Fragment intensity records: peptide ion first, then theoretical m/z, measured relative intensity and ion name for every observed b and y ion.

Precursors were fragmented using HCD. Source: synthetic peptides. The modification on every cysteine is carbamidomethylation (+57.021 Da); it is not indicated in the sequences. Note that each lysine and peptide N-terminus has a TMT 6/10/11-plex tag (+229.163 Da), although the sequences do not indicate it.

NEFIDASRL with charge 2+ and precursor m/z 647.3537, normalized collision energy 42
m/z 132.102 intensité 30 y1
m/z 288.203 intensité 50 y2
m/z 344.213 intensité 340 b1
m/z 375.235 intensité 50 y3
m/z 411.229 intensité 20 y7++
m/z 446.272 intensité 999 y4
m/z 473.256 intensité 679 b2
m/z 561.299 intensité 130 y5
m/z 581.806 intensité 110 b8++
m/z 620.324 intensité 719 b3
m/z 674.383 intensité 50 y6
m/z 733.408 intensité 190 b4
m/z 821.452 intensité 120 y7
m/z 848.435 intensité 749 b5
m/z 919.472 intensité 100 b6
m/z 950.494 intensité 60 y8
m/z 1006.504 intensité 90 b7

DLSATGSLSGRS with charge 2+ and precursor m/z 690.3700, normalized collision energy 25
m/z 262.151 intensité 30 y2
m/z 319.172 intensité 40 y3
m/z 345.197 intensité 669 b1
m/z 406.204 intensité 50 y4
m/z 458.281 intensité 290 b2
m/z 519.289 intensité 50 y5
m/z 545.313 intensité 140 b3
m/z 606.321 intensité 50 y6
m/z 616.350 intensité 220 b4
m/z 637.849 intensité 999 b11++
m/z 663.342 intensité 170 y7
m/z 717.398 intensité 210 b5
m/z 764.390 intensité 170 y8
m/z 774.419 intensité 70 b6
m/z 835.427 intensité 200 y9
m/z 861.452 intensité 250 b7
m/z 922.459 intensité 410 y10
m/z 974.536 intensité 190 b8
m/z 1035.543 intensité 599 y11
m/z 1061.568 intensité 160 b9
m/z 1118.589 intensité 60 b10

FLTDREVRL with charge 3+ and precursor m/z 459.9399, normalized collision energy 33
m/z 132.102 intensité 70 y1
m/z 288.203 intensité 80 y2
m/z 336.711 intensité 999 y5++
m/z 377.239 intensité 539 b1
m/z 387.271 intensité 470 y3
m/z 394.225 intensité 50 y6++
m/z 431.753 intensité 290 b5++
m/z 444.749 intensité 90 y7++
m/z 490.323 intensité 549 b2
m/z 496.274 intensité 579 b6++
m/z 501.291 intensité 80 y8++
m/z 516.314 intensité 260 y4
m/z 545.808 intensité 280 b7++
m/z 591.370 intensité 140 b3
m/z 672.415 intensité 10 y5
m/z 706.397 intensité 500 b4

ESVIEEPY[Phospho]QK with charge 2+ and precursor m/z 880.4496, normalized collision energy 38
m/z 359.213 intensité 789 b1
m/z 376.276 intensité 739 y1
m/z 446.245 intensité 859 b2
m/z 504.334 intensité 250 y2
m/z 545.313 intensité 999 b3
m/z 658.397 intensité 569 b4
m/z 747.364 intensité 50 y3
m/z 787.440 intensité 619 b5
m/z 844.417 intensité 929 y4
m/z 916.482 intensité 609 b6
m/z 973.459 intensité 30 y5
m/z 1013.535 intensité 30 b7
m/z 1102.502 intensité 80 y6
m/z 1215.586 intensité 120 y7
m/z 1256.565 intensité 30 b8
m/z 1314.654 intensité 30 y8
m/z 1401.686 intensité 60 y9

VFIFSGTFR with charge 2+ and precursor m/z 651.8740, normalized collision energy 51
m/z 175.119 intensité 879 y1
m/z 322.187 intensité 200 y2
m/z 329.239 intensité 829 b1
m/z 476.307 intensité 999 b2
m/z 480.257 intensité 70 y4
m/z 567.289 intensité 60 y5
m/z 714.357 intensité 50 y6
m/z 736.460 intensité 80 b4
m/z 823.492 intensité 40 b5
m/z 974.509 intensité 20 y8

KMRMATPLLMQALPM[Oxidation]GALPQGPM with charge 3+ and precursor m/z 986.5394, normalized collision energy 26
m/z 247.111 intensité 170 y2
m/z 304.133 intensité 150 y3
m/z 432.191 intensité 20 y4
m/z 529.244 intensité 999 y5
m/z 589.351 intensité 20 b6++
m/z 642.328 intensité 90 y6
m/z 694.420 intensité 20 b8++
m/z 750.962 intensité 60 b9++
m/z 816.482 intensité 60 b10++
m/z 880.511 intensité 70 b11++
m/z 916.030 intensité 200 b12++
m/z 972.572 intensité 609 b13++
m/z 1014.475 intensité 140 y10
m/z 1094.616 intensité 40 b15++
m/z 1123.126 intensité 30 b16++
m/z 1158.645 intensité 250 b17++
m/z 1215.187 intensité 759 b18++
m/z 1327.743 intensité 50 b20++
m/z 1356.254 intensité 50 b21++

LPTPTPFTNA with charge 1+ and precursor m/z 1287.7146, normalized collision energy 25
m/z 343.254 intensité 240 b1
m/z 440.307 intensité 10 b2
m/z 541.355 intensité 390 b3
m/z 549.267 intensité 290 y5
m/z 739.455 intensité 519 b5
m/z 747.367 intensité 360 y7
m/z 848.415 intensité 20 y8
m/z 945.468 intensité 999 y9
m/z 983.576 intensité 100 b7
m/z 1084.624 intensité 100 b8
m/z 1198.667 intensité 150 b9

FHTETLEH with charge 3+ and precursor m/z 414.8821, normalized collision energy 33
m/z 156.077 intensité 999 y1
m/z 257.652 intensité 250 b2++
m/z 285.119 intensité 180 y2
m/z 308.176 intensité 170 b3++
m/z 372.698 intensité 210 b4++
m/z 377.239 intensité 529 b1
m/z 398.203 intensité 70 y3
m/z 423.221 intensité 180 b5++
m/z 433.704 intensité 20 y7++
m/z 479.763 intensité 30 b6++
m/z 499.251 intensité 160 y4
m/z 514.298 intensité 370 b2
m/z 615.345 intensité 10 b3
m/z 628.294 intensité 80 y5
m/z 729.341 intensité 40 y6
m/z 744.388 intensité 40 b4
m/z 845.435 intensité 40 b5

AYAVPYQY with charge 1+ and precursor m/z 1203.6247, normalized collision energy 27
m/z 301.207 intensité 30 b1
m/z 310.140 intensité 20 y2
m/z 464.271 intensité 60 b2
m/z 535.308 intensité 340 b3
m/z 570.256 intensité 90 y4
m/z 634.376 intensité 999 b4
m/z 669.324 intensité 20 y5
m/z 731.429 intensité 10 b5
m/z 894.492 intensité 60 b6
m/z 1022.551 intensité 110 b7